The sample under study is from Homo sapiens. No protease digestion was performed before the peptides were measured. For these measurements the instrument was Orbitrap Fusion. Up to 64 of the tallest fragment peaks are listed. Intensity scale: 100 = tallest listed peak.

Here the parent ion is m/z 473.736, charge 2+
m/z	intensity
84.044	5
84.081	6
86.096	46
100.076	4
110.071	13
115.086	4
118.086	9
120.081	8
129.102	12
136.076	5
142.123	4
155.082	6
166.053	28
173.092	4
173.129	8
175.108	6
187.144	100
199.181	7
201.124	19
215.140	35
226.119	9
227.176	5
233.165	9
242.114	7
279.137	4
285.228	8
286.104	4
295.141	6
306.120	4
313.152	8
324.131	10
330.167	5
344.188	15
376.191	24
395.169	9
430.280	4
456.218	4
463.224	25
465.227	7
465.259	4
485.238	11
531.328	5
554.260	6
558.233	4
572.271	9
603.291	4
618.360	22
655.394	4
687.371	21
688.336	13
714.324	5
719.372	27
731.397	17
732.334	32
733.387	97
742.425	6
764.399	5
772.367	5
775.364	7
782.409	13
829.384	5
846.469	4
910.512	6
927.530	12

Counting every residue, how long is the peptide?
Peptide length = 9 residues.

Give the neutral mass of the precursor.
Taking the proton mass 1.00728 off the m/z and then multiplying by 2 gives 945.457 Da.

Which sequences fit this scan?
#1 TLEGHAYGV (confident, 98%)

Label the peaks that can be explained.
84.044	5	imm E-H2O
84.081	6	unassigned
86.096	46	imm L/I
100.076	4	y1-H2O
110.071	13	imm H
115.086	4	unassigned
118.086	9	y1
120.081	8	unassigned
129.102	12	unassigned
136.076	5	imm Y
142.123	4	unassigned
155.082	6	unassigned
166.053	28	unassigned
173.092	4	unassigned
173.129	8	unassigned
175.108	6	y2
187.144	100	a2
199.181	7	unassigned
201.124	19	unassigned
215.140	35	b2
226.119	9	unassigned
227.176	5	unassigned
233.165	9	unassigned
242.114	7	unassigned
279.137	4	unassigned
285.228	8	unassigned
286.104	4	unassigned
295.141	6	unassigned
306.120	4	EGH-H2O internal
313.152	8	unassigned
324.131	10	EGH internal
330.167	5	unassigned
344.188	15	b3
376.191	24	unassigned
395.169	9	EGHA internal
430.280	4	unassigned
456.218	4	unassigned
463.224	25	unassigned
465.227	7	parent-NH3^2
465.259	4	unassigned
485.238	11	unassigned
531.328	5	unassigned
554.260	6	unassigned
558.233	4	unassigned
572.271	9	unassigned
603.291	4	y6
618.360	22	unassigned
655.394	4	unassigned
687.371	21	unassigned
688.336	13	unassigned
714.324	5	y7-H2O
719.372	27	unassigned
731.397	17	unassigned
732.334	32	y7
733.387	97	unassigned
742.425	6	unassigned
764.399	5	unassigned
772.367	5	b7
775.364	7	unassigned
782.409	13	unassigned
829.384	5	b8
846.469	4	unassigned
910.512	6	unassigned
927.530	12	unassigned